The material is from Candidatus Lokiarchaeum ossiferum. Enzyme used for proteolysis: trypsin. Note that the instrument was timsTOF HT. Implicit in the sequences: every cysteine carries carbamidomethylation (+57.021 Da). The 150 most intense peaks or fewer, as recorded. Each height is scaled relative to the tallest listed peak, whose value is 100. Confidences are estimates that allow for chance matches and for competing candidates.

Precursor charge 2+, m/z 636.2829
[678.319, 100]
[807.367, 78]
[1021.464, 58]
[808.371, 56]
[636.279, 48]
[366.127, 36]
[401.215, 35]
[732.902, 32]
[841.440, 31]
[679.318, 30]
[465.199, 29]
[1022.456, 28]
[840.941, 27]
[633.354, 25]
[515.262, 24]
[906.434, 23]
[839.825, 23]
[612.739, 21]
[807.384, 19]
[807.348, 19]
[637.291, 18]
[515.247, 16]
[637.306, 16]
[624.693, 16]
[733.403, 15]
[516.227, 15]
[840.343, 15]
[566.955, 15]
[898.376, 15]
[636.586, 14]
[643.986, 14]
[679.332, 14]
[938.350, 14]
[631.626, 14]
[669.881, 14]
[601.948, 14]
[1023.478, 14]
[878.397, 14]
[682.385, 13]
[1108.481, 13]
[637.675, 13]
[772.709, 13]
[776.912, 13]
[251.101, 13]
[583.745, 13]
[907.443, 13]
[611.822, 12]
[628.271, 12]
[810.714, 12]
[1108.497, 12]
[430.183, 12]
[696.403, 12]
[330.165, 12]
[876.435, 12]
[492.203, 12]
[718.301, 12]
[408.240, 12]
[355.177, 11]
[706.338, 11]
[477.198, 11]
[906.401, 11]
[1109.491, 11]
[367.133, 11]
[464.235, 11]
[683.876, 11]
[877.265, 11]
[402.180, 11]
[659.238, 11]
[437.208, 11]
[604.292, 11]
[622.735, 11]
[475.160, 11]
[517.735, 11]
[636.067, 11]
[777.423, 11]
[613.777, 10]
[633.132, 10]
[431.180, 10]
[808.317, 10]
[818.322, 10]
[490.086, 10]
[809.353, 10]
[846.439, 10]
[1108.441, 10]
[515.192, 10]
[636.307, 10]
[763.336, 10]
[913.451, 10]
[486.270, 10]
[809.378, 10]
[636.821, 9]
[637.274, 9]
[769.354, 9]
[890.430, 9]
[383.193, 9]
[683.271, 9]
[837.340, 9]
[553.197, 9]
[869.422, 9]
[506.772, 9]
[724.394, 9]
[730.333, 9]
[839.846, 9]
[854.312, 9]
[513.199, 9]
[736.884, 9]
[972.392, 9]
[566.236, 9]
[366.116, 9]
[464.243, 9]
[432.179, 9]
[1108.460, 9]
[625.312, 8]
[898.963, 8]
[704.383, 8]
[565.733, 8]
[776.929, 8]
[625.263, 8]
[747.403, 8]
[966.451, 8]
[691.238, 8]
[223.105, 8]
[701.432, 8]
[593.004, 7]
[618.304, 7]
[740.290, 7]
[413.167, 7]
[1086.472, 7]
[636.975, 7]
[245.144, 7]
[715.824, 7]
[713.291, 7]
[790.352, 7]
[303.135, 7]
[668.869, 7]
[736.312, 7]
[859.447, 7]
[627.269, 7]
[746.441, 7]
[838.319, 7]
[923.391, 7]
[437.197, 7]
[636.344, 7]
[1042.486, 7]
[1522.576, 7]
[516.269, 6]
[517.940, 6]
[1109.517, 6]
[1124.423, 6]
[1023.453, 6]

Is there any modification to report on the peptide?
No, none.

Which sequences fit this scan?
1. YSDVEYNPER, 99%

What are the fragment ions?
223.105 a2, 251.101 b2, 366.127 b3, 367.133 b3 13C, 401.215 y3, 431.180 int SDVE, 465.199 b4, 515.262 y4, 516.269 y4 13C, 627.269 prec-H2O++, 636.279 prec++, 678.319 y5, 679.318 y5 13C, 790.352 y6-NH3, 807.367 y6, 808.371 y6 13C, 809.378 y6 13C2, 854.312 b7-NH3, 906.434 y7, 907.443 y7 13C, 1021.464 y8, 1108.497 y9

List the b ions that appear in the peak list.
b2, b3 and b4.

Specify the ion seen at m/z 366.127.
Identity of m/z 366.127: b3 - the first 3 residues (YSD), charge 1+.

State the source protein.
TATA-box-binding protein (tbp, A0ABY6HRB7), residues 35 to 44.